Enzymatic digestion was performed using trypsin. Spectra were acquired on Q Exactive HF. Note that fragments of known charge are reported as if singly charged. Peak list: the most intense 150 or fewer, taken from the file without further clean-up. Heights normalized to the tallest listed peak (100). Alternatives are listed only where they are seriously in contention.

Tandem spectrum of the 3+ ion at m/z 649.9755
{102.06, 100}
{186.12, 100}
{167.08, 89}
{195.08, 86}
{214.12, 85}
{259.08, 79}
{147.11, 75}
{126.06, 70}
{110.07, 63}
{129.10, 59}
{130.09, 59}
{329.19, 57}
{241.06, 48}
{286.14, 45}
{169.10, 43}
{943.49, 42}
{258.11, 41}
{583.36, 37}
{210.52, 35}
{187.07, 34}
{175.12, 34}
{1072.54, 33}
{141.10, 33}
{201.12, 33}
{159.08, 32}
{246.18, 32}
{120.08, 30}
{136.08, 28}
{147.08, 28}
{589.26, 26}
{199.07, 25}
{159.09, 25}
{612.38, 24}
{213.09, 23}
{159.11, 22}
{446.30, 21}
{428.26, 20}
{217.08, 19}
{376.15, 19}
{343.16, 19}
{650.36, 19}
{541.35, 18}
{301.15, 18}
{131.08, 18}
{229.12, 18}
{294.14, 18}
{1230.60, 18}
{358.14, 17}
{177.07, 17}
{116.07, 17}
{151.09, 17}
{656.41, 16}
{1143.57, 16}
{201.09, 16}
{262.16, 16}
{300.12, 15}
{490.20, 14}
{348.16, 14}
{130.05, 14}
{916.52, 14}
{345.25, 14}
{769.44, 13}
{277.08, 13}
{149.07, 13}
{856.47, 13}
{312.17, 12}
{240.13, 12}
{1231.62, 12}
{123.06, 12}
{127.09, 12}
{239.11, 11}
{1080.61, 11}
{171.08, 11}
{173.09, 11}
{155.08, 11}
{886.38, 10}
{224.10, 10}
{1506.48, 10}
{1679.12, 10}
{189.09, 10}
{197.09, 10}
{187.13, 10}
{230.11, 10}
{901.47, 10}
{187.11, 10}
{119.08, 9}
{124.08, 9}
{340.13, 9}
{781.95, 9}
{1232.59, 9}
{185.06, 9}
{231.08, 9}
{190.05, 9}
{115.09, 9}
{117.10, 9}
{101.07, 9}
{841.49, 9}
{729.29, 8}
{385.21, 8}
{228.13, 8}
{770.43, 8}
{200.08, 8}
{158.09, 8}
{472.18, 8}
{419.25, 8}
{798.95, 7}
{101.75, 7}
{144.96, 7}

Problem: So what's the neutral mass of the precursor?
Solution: 1946.905 Da, where the mass equals 3 times (m/z − 1.00728).

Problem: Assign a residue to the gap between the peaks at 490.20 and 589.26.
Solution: The gap amounts to 99.06; the matching residue is valine (V) at residue mass 99.07.

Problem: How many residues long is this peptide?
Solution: 17 residues.

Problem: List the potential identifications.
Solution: [Acetyl]-M[Oxidation]SVNVESAESSWHTVVK
Confidence: 90%

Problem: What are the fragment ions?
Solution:
102.06  imm. E
110.07  imm. H
129.10  y1-H2O
130.09  y1-NH3
147.11  y1
159.09  imm. W
190.05  b1
213.09  b2-CH4SO
246.18  y2
259.08  b2-H2O
277.08  b2
301.15  int(SVN)
343.16  int(NVE)
345.25  y3
348.16  a3
358.14  b3-H2O
376.15  b3
446.30  y4
472.18  b4-H2O
490.20  b4
583.36  y5
589.26  b5
769.44  y6
856.47  y7
943.49  y8
1072.54  y9
1143.57  y10
1230.60  y11

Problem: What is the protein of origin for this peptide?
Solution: Potassium binding protein Kbp (lysM, Q0KCT9), residues 104 to 120.